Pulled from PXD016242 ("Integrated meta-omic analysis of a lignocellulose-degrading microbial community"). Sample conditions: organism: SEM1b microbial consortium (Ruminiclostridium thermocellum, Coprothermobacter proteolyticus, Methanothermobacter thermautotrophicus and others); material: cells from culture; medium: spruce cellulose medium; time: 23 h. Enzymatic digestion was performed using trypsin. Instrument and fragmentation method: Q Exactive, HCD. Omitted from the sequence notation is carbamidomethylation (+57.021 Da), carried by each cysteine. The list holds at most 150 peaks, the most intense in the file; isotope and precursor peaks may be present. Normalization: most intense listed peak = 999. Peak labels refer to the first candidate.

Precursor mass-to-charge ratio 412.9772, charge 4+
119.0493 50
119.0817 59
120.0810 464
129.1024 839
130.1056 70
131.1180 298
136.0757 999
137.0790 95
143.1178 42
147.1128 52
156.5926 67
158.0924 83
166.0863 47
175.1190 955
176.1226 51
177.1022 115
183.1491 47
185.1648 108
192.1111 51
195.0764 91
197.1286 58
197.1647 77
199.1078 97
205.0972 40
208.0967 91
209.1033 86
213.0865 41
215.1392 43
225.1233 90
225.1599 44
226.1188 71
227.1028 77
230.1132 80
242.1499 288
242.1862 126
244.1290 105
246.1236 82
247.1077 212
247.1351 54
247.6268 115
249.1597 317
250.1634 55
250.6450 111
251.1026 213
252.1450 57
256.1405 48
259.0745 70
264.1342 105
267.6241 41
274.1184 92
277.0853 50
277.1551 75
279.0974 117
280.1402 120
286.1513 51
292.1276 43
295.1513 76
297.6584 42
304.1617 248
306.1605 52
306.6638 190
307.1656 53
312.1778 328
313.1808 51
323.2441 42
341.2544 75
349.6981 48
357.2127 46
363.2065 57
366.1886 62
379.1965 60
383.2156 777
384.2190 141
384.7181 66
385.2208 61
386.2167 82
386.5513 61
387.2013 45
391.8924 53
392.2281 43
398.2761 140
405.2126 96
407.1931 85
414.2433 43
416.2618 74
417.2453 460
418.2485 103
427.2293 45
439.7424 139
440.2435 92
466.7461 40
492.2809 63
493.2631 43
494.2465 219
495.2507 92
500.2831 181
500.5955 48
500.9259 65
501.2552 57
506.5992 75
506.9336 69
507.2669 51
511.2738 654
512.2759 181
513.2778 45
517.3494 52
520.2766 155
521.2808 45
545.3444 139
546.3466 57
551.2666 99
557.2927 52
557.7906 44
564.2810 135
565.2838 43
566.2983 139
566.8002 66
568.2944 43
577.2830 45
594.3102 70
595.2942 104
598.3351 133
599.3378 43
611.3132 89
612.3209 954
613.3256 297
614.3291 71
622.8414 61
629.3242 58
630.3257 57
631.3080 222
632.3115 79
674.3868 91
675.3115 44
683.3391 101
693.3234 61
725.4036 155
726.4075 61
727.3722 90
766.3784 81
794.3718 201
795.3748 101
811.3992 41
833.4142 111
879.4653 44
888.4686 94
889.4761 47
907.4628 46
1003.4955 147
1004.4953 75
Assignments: 175.1190 y1; 312.1778 y2; 156.5926 y2^2; 383.2156 y3; 192.1111 y3^2; 511.2738 y4; 256.1405 y4^2; 612.3209 y5; 306.6638 y5^2; 725.4036 y6; 363.2065 y6^2; 888.4686 y7; 1003.4955 y8; 566.2983 y9^2; 622.8414 y10^2; 242.1499 b2; 405.2126 b3; 158.0924 y1-NH3; 295.1513 y2-NH3; 366.1886 y3-NH3; 493.2631 y4-H2O; 494.2465 y4-NH3; 247.6268 y4-NH3^2; 594.3102 y5-H2O; 595.2942 y5-NH3; 297.6584 y5-H2O^2; 557.2927 y9-H2O^2; 225.1233 b2-NH3; 387.2013 b3-H2O; 500.2831 b4-H2O; 907.4628 b7-NH3; 197.1286 internal LT-H2O; 209.1033 internal AH; 215.1392 internal LT; 230.1132 internal TQ; 242.1862 internal LK; 244.1290 internal KD; 249.1597 internal YL-CO; 251.1026 internal DY-CO; 264.1342 internal QY-CO; 277.1551 internal YL; 279.0974 internal DY; 292.1276 internal QY; 357.2127 internal LKD; 407.1931 internal KDY; 520.2766 internal YLKD; 136.0757 Y immonium; 137.0790 Y immonium iso1; 176.1226 y1 iso1; 250.1634 internal YL-CO iso1; 307.1656 y5^2 iso1; 313.1808 y2 iso1; 384.2190 y3 iso1; 385.2208 y3 iso2; 495.2507 y4-NH3 iso1; 512.2759 y4 iso1; 513.2778 y4 iso2; 521.2808 internal YLKD iso1; 557.7906 y9-H2O^2 iso1; 566.8002 y9^2 iso1; 613.3256 y5 iso1; 614.3291 y5 iso2; 726.4075 y6 iso1; 889.4761 y7 iso1; 1004.4953 y8 iso1
ID: IQYLKDYLTQAHR (high, 99%)
Modified residues: none
Formula: C75H117N21O21
Calculated monoisotopic mass: 1647.8733 Da
Mass error: +3.9 ppm
Backbone bonds with an ion: 11 of 12
Source protein: Beta-glucosidase A (bglA, P26208)
Protein positions: 376-388
Precursor neutral mass: 1647.880 Da
Stretches of unproven order: I1-Q2